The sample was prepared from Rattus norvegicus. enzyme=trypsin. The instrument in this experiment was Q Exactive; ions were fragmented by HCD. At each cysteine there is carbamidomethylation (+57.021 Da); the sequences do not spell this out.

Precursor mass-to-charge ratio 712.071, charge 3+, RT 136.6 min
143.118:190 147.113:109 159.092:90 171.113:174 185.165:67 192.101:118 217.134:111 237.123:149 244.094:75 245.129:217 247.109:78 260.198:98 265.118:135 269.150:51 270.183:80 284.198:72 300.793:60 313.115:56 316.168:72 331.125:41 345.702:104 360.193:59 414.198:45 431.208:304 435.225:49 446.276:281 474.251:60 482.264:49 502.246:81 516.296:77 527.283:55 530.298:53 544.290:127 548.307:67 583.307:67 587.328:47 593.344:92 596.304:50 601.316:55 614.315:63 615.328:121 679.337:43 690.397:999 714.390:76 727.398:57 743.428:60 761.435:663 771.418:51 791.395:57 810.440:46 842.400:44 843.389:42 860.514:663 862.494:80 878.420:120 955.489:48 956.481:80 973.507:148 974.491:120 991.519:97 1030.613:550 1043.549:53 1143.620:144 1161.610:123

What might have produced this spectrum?
YTIGLNESLLGIVAPFWLK - 99%

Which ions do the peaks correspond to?
y1	147.113
y2	260.198
y3	446.276
y4	593.344
y5	690.397
y5²⁺	345.702
y6	761.435
y7	860.514
y9	1030.613
b2	265.118
b4	435.225
b5	548.307
b7	791.395
b8	878.420
b9	991.519
b11	1161.610
b2-H2O	247.109
b3-H2O	360.193
b5-H2O	530.298
b9-H2O	973.507
b9-NH3	974.491
b11-H2O	1143.620
a2	237.123
internal IG-CO	143.118
internal IG	171.113
internal PF-CO	217.134
internal NE	244.094
internal PF	245.129
internal GIV	270.183
internal IGL	284.198
internal NES-H2O	313.115
internal APF	316.168
internal NES	331.125
internal GLNE	414.198
internal PFW	431.208
internal APFW	502.246
internal PFWL	544.290
imm. W	159.092

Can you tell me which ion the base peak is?
The peak at m/z 690.397 belongs to y5, i.e. the last 5 residues (PFWLK), charge 1+.

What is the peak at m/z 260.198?
The peak at m/z 260.198 belongs to y2, i.e. the last 2 residues (LK), charge 1+.

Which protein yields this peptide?
Enoyl-CoA delta isomerase 1, mitochondrial (Eci1, P23965), residues 159 to 177 (not unique: other genes encoding it, 1).